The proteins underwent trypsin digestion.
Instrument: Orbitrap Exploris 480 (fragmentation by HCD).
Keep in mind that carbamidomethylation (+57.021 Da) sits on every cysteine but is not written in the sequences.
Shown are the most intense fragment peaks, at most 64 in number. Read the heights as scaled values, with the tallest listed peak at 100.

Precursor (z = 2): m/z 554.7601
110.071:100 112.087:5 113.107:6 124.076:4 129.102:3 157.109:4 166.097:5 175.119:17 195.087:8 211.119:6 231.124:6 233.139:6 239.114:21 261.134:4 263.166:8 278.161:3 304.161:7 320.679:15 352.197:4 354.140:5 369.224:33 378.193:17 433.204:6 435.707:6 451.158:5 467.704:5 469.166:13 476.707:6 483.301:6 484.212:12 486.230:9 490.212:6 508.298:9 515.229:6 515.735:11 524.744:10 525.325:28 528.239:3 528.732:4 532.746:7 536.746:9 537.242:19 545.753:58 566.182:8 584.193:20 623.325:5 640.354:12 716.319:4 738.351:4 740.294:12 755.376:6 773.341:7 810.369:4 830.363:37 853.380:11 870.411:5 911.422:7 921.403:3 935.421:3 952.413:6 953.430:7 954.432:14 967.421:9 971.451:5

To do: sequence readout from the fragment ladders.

In neutral form, the 2+ precursor at m/z 554.7601 has a mass of 1107.506 Da.

We read the y series from the C-terminus, starting from water plus a proton (19.018):
y1 175.119: +156.101 = R
y3 369.224: +194.105 = a gap consistent with P + P
y4 525.325: +156.101 = R
y5 640.354: +115.029 = D
y6 755.376: +115.022 = D
y7 870.411: +115.035 = D
y8 971.451: +101.040 = T
From the last y ion to the intact peptide (MH+): 137.06 = H

b ladder, read from the N-terminal end, beginning with a proton (1.007):
b2 239.114: +238.107 = a gap (could be H + T, in either order)
b3 354.140: +115.026 = D
b4 469.166: +115.026 = D
b5 584.193: +115.027 = D
b6 740.294: +156.101 = R
Subtracting water and the last b ion from MH+: 350.21 = a stretch that the mass alone does not identify

Putting the steps together: HTDDDR[194.105]R. This is not a full sequence.

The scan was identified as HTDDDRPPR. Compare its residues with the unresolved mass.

194.105: PP, 194.106 by calculation
Its calculated mass is 1107.506 Da, and the precursor gives 1107.506.

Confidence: confident
Peak annotations:
mz,ion
110.071,imm(H)
545.753,p-H2O++
369.224,y3
525.325,y4
239.114,b2
584.193,b5
175.119,y1
378.193,y6++
320.679,y5++
954.432,y8-NH3
469.166,b4
640.354,y5
484.212,DDRP internal
740.294,b6
853.380,y7-NH3
508.298,y4-NH3
486.230,y8++
263.166,y4++
566.182,b5-H2O
755.376,y6
435.707,y7++
211.119,a2
971.451,y8
112.087,imm(R-NH3)
870.411,y7
354.140,b3
467.704,b8++
451.158,b4-H2O
623.325,y5-NH3
738.351,y6-NH3
352.197,y3-NH3
157.109,y1-H2O